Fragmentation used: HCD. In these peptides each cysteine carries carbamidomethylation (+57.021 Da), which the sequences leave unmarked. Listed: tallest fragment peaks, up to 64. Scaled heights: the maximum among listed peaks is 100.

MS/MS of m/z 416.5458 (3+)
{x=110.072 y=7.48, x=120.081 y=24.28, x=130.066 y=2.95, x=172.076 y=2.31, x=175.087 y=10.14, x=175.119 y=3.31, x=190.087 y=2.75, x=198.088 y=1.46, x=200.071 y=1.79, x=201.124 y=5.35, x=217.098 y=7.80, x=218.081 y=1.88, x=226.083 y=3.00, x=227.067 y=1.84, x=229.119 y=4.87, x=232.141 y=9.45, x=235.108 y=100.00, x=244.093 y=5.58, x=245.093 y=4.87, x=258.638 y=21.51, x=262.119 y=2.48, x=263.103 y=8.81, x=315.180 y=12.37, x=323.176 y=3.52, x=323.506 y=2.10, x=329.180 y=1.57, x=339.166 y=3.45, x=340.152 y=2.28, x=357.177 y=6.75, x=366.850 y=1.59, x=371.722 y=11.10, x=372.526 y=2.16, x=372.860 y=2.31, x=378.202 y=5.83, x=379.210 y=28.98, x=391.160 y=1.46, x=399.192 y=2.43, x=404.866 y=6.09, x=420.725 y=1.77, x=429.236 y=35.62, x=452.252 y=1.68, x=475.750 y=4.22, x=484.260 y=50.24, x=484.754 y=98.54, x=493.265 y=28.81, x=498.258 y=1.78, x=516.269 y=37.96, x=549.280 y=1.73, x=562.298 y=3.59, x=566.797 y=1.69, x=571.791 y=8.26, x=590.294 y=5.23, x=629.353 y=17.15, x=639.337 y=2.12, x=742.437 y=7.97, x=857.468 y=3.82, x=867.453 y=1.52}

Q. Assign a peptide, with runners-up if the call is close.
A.
1. DFQDLLHFGR (99%)

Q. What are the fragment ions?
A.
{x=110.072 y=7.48 imm(H), x=120.081 y=24.28 imm(F), x=130.066 y=2.95 none, x=172.076 y=2.31 none, x=175.087 y=10.14 none, x=175.119 y=3.31 y1+, x=190.087 y=2.75 none, x=198.088 y=1.46 none, x=200.071 y=1.79 none, x=201.124 y=5.35 int. DL-CO, x=217.098 y=7.80 none, x=218.081 y=1.88 none, x=226.083 y=3.00 none, x=227.067 y=1.84 none, x=229.119 y=4.87 int. DL, x=232.141 y=9.45 y2+, x=235.108 y=100.00 a2+, x=244.093 y=5.58 int. QD, x=245.093 y=4.87 b2-H2O+, x=258.638 y=21.51 y4++, x=262.119 y=2.48 none, x=263.103 y=8.81 b2+, x=315.180 y=12.37 y5++, x=323.176 y=3.52 none, x=323.506 y=2.10 none, x=329.180 y=1.57 y8+++, x=339.166 y=3.45 none, x=340.152 y=2.28 none, x=357.177 y=6.75 int. QDL, x=366.850 y=1.59 none, x=371.722 y=11.10 y6++, x=372.526 y=2.16 none, x=372.860 y=2.31 none, x=378.202 y=5.83 y9+++, x=379.210 y=28.98 y3+, x=391.160 y=1.46 b3+, x=399.192 y=2.43 none, x=404.866 y=6.09 none, x=420.725 y=1.77 y7-NH3++, x=429.236 y=35.62 y7++, x=452.252 y=1.68 none, x=475.750 y=4.22 none, x=484.260 y=50.24 y8-H2O++, x=484.754 y=98.54 y8-NH3++, x=493.265 y=28.81 y8++, x=498.258 y=1.78 y4-H2O+, x=516.269 y=37.96 y4+, x=549.280 y=1.73 none, x=562.298 y=3.59 none, x=566.797 y=1.69 y9++, x=571.791 y=8.26 none, x=590.294 y=5.23 none, x=629.353 y=17.15 y5+, x=639.337 y=2.12 none, x=742.437 y=7.97 y6+, x=857.468 y=3.82 y7+, x=867.453 y=1.52 none}